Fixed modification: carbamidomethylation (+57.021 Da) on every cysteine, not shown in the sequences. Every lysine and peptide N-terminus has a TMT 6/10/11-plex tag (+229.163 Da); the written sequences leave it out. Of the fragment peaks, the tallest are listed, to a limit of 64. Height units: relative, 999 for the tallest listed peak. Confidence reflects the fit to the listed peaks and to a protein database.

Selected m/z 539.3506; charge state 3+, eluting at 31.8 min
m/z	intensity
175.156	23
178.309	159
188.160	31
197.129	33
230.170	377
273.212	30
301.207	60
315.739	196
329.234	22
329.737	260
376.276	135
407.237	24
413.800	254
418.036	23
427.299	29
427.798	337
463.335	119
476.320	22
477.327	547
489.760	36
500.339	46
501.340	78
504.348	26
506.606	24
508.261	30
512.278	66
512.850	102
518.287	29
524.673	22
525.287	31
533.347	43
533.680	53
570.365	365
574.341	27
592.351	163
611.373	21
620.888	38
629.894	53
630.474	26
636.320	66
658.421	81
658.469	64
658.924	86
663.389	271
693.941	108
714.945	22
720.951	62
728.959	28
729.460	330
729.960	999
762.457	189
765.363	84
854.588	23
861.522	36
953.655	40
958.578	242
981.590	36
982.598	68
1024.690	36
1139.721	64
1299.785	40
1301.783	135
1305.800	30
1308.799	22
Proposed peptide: AKPVVADTK
Estimated probability: 99%
Elemental formula: C65[13C]12H133N14[15N]3O19
Precursor mass error: +1.4 ppm
Matched intensity: 52%
Cleavages seen: 8 of 8
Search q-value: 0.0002
Precursor neutral mass: 1615.030 Da
Peak assignments:
- 197.13: int. PV
- 230.17: tag ion
- 273.21: a1+
- 301.21: b1+
- 329.74: b2++
- 376.28: y1+
- 427.80: b4++
- 477.33: y2+
- 512.85: b6++
- 533.35: precursor-H2O+++
- 533.68: precursor-NH3+++
- 570.37: b7++
- 574.34: y3-H2O+
- 592.35: y3+
- 620.89: b8++
- 630.47: a2+
- 658.42: y8++
- 658.47: b2+
- 658.92: y8++ M+1
- 663.39: y4+
- 762.46: y5+
- 854.59: b4+
- 861.52: y6+
- 953.66: b5+
- 958.58: y7+
- 1024.69: b6+
- 1139.72: b7+

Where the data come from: The sample was taken from Arabidopsis thaliana. Conditions of this sample: strain: Col-4; material: seedlings; genotype: wild type; medium: half-strength Murashige and Skoog, 1% sucrose, agar; fraction: 5. The peptides come from proteins digested with trypsin. Measured on Orbitrap Fusion Lumos (HCD).